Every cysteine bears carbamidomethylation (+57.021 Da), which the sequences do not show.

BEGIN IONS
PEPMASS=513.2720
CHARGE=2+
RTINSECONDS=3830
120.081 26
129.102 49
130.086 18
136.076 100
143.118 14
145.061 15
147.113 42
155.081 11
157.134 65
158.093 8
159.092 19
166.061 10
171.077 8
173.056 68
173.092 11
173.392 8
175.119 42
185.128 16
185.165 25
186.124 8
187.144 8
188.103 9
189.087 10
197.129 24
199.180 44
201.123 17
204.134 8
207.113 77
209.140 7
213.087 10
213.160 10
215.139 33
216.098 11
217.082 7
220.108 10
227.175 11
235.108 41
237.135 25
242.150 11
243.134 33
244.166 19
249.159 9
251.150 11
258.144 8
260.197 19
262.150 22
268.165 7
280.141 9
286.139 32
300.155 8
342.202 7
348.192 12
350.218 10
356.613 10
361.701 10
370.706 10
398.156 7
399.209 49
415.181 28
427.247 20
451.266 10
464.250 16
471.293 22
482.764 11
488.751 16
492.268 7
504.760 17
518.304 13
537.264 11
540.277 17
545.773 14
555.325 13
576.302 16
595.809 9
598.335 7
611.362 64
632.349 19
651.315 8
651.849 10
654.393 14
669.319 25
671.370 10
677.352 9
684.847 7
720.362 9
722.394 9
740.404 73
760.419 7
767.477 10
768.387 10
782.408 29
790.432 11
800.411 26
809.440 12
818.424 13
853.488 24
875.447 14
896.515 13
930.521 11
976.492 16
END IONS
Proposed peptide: [Carbamyl]-ELEVIHSR (prob. 90%)
Mods: carbamylation on the N-terminus; Chemical formula: C43H72N14O15; Precursor mass error: -0.7 ppm; Intensity explained: 27%; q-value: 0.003; Observed mass: 1024.529 Da; Order not fixed by the main ion series: V4-I5
Assigned peaks: y6 (740.404), b1 (173.056), y5 (611.362), y3 (399.209), y1 (175.119), b2 (286.139), b3 (415.181), y7 (853.488), y2 (262.150), y7++ (427.247), parent-NH3++ (504.760), a1 (145.061), int VIH (350.218), y6-H2O++ (361.701), y6++ (370.706), y6-H2O (722.394), y1-NH3 (158.093), a2 (258.144), int LEV (342.202)

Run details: Sample conditions: organism: human gut microbiota; material: fecal microbes (stool). For digestion, trypsin was used. Note that the data were acquired on Orbitrap Fusion with HCD fragmentation.